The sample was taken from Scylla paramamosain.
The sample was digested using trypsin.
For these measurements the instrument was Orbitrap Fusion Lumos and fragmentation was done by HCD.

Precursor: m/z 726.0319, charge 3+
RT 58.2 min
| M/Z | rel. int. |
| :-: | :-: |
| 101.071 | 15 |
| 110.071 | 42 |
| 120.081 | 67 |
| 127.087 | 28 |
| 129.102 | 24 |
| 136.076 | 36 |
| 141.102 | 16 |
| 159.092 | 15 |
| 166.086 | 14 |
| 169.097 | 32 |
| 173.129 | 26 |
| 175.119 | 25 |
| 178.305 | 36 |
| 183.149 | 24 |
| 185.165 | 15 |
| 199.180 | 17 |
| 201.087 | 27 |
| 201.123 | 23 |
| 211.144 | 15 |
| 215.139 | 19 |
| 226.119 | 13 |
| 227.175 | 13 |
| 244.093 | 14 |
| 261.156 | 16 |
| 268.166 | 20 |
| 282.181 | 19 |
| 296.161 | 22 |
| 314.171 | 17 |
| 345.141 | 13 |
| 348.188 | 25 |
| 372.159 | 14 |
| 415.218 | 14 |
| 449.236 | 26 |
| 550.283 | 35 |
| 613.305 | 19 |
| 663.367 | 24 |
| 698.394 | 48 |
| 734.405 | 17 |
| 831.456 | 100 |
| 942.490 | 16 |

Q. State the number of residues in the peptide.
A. The peptide has 21 residues.

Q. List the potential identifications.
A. [Acetyl]-ASLTDQLM[Oxidation]AEVQPALTTSGGK (prob. 99%)

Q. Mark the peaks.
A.
y9: 831.456
y6: 550.283
b2: 201.087
y5: 449.236
y4: 348.188
y1-H2O: 129.102
y7: 663.367
b3-H2O: 296.161
int. PAL: 282.181
b3: 314.171
y8: 734.405
y10-NH3: 942.490
y3: 261.156
immonium Q: 101.071
y4-NH3++: 166.086
b4: 415.218
int. TDQ: 345.141

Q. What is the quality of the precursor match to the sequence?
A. m/z (calc) = 726.0316; error = +0.4 ppm.

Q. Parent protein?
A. L-lactate dehydrogenase (O3P69_000461, A0AAW0UXI5), residues 53 to 73; the same sequence is also encoded elsewhere (other genes: 1).